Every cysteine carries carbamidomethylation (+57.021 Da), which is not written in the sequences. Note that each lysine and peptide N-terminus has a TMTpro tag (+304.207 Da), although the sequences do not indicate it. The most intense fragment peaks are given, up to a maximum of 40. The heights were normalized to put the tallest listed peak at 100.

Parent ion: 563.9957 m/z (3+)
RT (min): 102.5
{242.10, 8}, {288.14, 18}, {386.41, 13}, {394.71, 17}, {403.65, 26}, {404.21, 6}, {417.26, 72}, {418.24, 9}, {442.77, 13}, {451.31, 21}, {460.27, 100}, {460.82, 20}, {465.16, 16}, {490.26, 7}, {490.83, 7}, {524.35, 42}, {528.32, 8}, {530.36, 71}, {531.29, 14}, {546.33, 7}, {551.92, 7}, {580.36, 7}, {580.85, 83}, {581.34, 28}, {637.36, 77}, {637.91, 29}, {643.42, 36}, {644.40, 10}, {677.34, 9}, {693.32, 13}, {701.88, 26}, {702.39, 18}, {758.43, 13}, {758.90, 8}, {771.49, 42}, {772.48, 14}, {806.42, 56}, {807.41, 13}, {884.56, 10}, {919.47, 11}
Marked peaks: y(2) (288.14), y(3) (417.26), y(4) (530.36), y(5) (643.42), y(6) (771.49), y(6) 2+ (386.41), y(7) (884.56), y(7) 2+ (442.77), b(4) (693.32), b(5) (806.42), b(6) (919.47), b(6) 2+ (460.27), b(7) 2+ (524.35), b(8) 2+ (580.85), b(9) 2+ (637.36), b(10) 2+ (701.88), b(11) 2+ (758.43), y(8)-H2O 2+ (490.26), b(6)-H2O 2+ (451.31), y(3) iso1 (418.24), y(4) iso1 (531.29), y(5) iso1 (644.40), y(6) iso1 (772.48), b(5) iso1 (807.41)
Putative peptide: GEDSLLQLLELR
Match probability: 99%
Modifications: only the fixed ones
Chemical formula: C68[13C]7H129N17[15N]2O24
Theoretical neutral mass: 1688.9633 Da
Mass error: +1.1 ppm
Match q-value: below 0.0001
Organism: Streptomyces formicae
Measured neutral mass: 1688.965 Da
Residues whose order the peaks leave open: G1-S4

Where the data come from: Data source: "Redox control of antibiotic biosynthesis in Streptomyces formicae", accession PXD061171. The sample was prepared from Streptomyces formicae. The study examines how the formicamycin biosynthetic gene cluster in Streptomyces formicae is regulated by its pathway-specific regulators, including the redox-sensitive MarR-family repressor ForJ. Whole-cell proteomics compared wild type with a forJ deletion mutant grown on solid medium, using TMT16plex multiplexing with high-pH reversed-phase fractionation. Experimental condition: material: whole-cell biomass; medium: SFM agar; time: 5 days growth. Protein digestion was performed with trypsin. The fragmentation method was CID, and the measurements were made on Orbitrap Eclipse. Fragments were measured at unit resolution, so match them within 0.5 m/z.